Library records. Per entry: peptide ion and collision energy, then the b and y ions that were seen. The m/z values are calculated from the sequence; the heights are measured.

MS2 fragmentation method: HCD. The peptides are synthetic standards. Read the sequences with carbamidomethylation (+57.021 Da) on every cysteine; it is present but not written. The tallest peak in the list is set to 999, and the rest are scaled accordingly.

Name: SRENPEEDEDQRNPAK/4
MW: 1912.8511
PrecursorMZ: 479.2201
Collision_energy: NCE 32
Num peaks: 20
147.11 200 y1
218.15 20 y2
244.14 50 b2
292.64 30 b5^2
315.20 70 y3
357.16 20 b6^2
357.21 250 y6^2
373.18 100 b3
414.72 40 y7^2
429.25 10 y4
476.55 110 y12^3
479.24 350 y8^2
487.23 999 b4
536.75 170 y9^2
585.35 30 y5
601.28 470 y10^2
665.80 120 y11^2
713.41 50 y6
714.32 40 y12^2
828.43 20 y7

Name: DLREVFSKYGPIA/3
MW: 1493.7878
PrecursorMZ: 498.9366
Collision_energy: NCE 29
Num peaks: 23
203.14 30 y2
229.12 20 b2
300.19 20 y3
307.17 20 b5^2
357.21 20 y4
380.70 20 b6^2
385.22 30 b3
441.74 10 y8^2
514.26 100 b4
520.28 20 y5
569.80 20 b9^2
598.31 999 b10^2
613.33 390 b5
633.85 40 y11^2
646.84 80 b11^2
648.37 40 y6
690.39 60 y12^2
703.38 210 b12^2
735.40 160 y7
760.40 230 b6
847.43 130 b7
882.47 50 y8
975.53 40 b8

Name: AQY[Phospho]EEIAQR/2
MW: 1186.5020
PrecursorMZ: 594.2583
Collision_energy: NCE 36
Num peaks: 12
175.12 340 y1
200.10 539 b2
303.18 230 y2
374.21 849 y3
443.13 180 b3
487.30 490 y4
558.74 20 y8^2
572.18 40 b4
616.34 450 y5
701.22 30 b5
745.38 539 y6
988.41 999 y7

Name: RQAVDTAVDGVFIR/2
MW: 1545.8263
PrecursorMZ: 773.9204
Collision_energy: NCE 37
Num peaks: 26
175.12 337 y1
285.17 26 b2
288.20 39 y2
356.20 26 b3
421.23 26 b8^2
435.27 26 y3
455.27 52 b4
507.25 26 b10^2
570.30 519 b5
591.36 999 y5
671.35 39 b6
706.39 39 y6
742.38 117 b7
805.46 39 y7
841.45 65 b8
876.49 52 y8
956.48 467 b9
977.54 376 y9
1013.50 182 b10
1092.57 91 y10
1112.57 104 b11
1191.64 52 y11
1259.64 78 b12
1262.67 91 y12
1372.72 26 b13
1390.73 52 y13